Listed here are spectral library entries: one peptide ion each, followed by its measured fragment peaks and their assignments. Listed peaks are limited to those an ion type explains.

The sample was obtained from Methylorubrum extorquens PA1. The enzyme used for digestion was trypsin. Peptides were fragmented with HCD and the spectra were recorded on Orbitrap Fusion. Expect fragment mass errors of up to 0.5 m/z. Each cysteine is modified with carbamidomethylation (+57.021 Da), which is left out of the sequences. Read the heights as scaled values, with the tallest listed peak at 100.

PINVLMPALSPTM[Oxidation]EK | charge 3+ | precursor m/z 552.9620
325.16[25] (b3)
383.22[18] (b7^2+)
423.32[23] (y3)
495.38[29] (y9^2+)
518.76[17] (b10^2+)
524.31[21] (y4)
537.38[31] (b5)
547.24[100] (precursor-18^3+)
621.34[47] (y5)
668.43[36] (b6)
669.40[15] (b6 M+1)
708.40[35] (y6)
709.40[18] (y6 M+1)
821.48[26] (y7)
836.48[19] (b8)
Estimated confidence: secure